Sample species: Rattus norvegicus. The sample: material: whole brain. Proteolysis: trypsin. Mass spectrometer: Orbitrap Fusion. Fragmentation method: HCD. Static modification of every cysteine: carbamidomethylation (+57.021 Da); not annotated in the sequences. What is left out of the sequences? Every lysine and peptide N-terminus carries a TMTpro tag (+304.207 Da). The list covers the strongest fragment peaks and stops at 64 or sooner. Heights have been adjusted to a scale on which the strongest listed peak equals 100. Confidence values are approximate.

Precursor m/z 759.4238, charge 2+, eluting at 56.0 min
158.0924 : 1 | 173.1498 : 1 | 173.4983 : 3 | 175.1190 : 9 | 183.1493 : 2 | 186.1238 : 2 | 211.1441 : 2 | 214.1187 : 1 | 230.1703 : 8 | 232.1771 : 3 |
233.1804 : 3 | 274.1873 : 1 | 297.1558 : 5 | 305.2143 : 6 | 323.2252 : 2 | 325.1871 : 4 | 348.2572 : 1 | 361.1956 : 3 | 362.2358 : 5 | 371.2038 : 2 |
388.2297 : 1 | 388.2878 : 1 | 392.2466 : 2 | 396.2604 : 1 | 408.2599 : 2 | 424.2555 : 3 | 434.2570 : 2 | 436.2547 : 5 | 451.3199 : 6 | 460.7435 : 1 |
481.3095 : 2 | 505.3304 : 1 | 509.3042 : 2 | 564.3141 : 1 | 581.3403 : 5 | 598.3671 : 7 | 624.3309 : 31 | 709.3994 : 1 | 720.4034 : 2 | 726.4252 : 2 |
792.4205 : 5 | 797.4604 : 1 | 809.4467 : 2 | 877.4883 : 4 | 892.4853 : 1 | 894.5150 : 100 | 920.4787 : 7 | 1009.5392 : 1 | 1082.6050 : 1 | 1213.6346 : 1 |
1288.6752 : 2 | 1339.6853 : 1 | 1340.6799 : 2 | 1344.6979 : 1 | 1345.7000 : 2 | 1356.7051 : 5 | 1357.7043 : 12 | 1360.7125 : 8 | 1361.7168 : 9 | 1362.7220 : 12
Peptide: GFDPAQPLNVR
Confidence: very high
Competing matches: none
Modified residues: only the fixed ones | Precursor mass error: +0.5 ppm | Explained intensity: 66% | Cleavages seen: 9 of 10 | Protein: Nucleoporin 160 (Nup160, D3ZBL6) | Position in protein: 660-670 | Order taken from the database: P7-L8
What each peak is: 158.0924 is y1-NH3 | 175.1190 is y1 | 183.1493 is internal-PL-CO | 186.1238 is internal-NV-CO | 211.1441 is internal-PL | 214.1187 is internal-NV | 274.1873 is y2 | 297.1558 is internal-PAQ | 305.2143 is intact tag | 325.1871 is internal-PLN | 362.2358 is b1 | 371.2038 is y3-NH3 | 388.2297 is y3 | 424.2555 is internal-PLNV | 481.3095 is a2 | 509.3042 is b2 | 581.3403 is y5-NH3 | 598.3671 is y5 | 624.3309 is b3 | 709.3994 is y6-NH3 | 726.4252 is y6 | 792.4205 is b5 | 797.4604 is y7 | 877.4883 is y8-NH3 | 892.4853 is a6 | 894.5150 is y8 | 920.4787 is b6 | 1009.5392 is y9